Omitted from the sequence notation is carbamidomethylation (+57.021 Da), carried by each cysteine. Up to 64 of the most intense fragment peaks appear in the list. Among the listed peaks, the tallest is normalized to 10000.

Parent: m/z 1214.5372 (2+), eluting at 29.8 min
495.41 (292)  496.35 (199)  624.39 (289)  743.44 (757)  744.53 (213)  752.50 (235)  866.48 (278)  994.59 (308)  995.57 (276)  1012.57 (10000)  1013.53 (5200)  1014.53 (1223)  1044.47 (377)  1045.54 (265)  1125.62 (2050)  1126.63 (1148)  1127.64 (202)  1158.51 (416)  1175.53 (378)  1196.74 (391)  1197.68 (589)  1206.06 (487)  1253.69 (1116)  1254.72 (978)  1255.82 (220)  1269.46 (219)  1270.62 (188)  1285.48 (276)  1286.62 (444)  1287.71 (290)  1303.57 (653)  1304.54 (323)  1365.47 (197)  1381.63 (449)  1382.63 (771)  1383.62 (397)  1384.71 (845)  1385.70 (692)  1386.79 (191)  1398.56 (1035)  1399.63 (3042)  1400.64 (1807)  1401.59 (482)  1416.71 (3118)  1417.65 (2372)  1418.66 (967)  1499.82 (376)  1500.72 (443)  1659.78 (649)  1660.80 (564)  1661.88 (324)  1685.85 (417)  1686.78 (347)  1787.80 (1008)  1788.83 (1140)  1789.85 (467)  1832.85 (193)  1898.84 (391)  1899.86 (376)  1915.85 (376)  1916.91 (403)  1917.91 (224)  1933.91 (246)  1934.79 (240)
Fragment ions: 743.44 (y_6); 1012.57 (y_9 +PGD); 1125.62 (y_10 +L); 1196.74 (y_11 +A); 1253.69 (y_12 +G); 1384.71 (y_13 +M); 1499.82 (y_14 +D); 1659.78 (y_15 +C); 1787.80 (y_17 +GA); 1044.47 (b_10); 1175.53 (b_11 +M); 1303.57 (b_13 +GA); 1416.71 (b_14 +L); 1685.85 (b_17 +PGD); 1832.85 (b_18 +F); 1933.91 (b_19 +T); 994.59 (y_9-H2O); 1898.84 (y_18-NH3); 624.39 (b_6-NH3); 752.50 (b_8-NH3); 1158.51 (b_11-NH3); 1285.48 (b_13-H2O); 1286.62 (b_13-NH3); 1398.56 (b_14-H2O); 1399.63 (b_14-NH3); 744.53 (y_6 iso1); 1013.53 (y_9 iso1); 1045.54 (b_10 iso1); 1126.63 (y_10 iso1); 1254.72 (y_12 iso1); 1287.71 (b_13-NH3 iso1); 1304.54 (b_13 iso1); 1385.70 (y_13 iso1); 1400.64 (b_14-NH3 iso1); 1417.65 (b_14 iso1); 1660.80 (y_15 iso1); 1686.78 (b_17 iso1); 1788.83 (y_17 iso1); 1899.86 (y_18-NH3 iso1); 1934.79 (b_19 iso1)
Match: GQNNVQGACDMGALPGDFTGYQK 99%
Elemental formula: C101H154N30O36S2
Precursor mass error: +0.6 ppm
Matched intensity: 82%
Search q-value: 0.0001
Precursor neutral mass: 2427.060 Da
Residues whose order the peaks leave open: G1-Q6, G7-A8, P15-D17, G20-K23

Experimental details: The biological material was derived from Eubacterium limosum. The sample: strain: ATCC 8486; genome: CP019962.1; material: cells; treatment: gamma-butyrobetaine as growth substrate; dose: 50 mM; medium: defined anaerobic low salt medium. Peptides were produced with trypsin as the protease. Data were collected on Orbitrap Fusion. MS2 resolution: low (0.5 m/z tolerance).